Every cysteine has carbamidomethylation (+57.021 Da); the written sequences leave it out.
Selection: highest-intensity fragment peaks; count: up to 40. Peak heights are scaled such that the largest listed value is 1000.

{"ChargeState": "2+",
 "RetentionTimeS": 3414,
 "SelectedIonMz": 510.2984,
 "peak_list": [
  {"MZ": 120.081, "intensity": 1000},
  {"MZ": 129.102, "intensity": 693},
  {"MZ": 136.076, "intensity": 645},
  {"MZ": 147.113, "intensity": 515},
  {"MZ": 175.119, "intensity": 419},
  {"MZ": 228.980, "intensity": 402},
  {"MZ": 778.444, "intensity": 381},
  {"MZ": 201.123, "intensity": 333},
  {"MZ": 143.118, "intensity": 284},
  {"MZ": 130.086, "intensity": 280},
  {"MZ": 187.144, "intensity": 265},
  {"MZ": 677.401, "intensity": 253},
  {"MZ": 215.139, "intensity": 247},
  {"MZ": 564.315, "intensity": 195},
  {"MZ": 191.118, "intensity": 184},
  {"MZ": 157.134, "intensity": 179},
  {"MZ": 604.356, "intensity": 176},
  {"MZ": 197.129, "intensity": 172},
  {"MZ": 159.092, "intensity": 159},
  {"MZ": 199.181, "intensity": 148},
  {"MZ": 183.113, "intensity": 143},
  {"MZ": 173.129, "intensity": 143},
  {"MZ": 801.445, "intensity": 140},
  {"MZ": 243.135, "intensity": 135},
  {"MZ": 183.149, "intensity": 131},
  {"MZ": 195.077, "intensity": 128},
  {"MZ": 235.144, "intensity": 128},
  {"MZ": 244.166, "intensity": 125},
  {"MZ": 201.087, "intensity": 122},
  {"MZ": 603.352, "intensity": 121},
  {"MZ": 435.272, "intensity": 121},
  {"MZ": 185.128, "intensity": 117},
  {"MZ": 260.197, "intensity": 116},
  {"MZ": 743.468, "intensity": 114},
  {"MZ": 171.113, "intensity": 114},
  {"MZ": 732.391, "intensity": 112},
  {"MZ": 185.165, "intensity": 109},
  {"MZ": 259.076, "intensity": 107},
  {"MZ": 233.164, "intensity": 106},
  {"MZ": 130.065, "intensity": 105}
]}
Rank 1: GALTLEFIR [firm]
Calculated monoisotopic mass: 1018.5811 Da
Cleavages seen: 6 of 8
Order taken from the database: G1-L3
Interpreted peaks: immonium F at 120.081; y1+ at 175.119; y3+ at 435.272; y4+ at 564.315; y5+ at 677.401; b7+ at 732.391; y6+ at 778.444

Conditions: Sample conditions: organism: Metallosphaera javensis and Candidatus Micrarchaeota ARM-1; material: whole cells; treatment: co-culture with symbiont ARM-1. The enzyme used for digestion was trypsin. Acquisition: HCD on Orbitrap Exploris 480.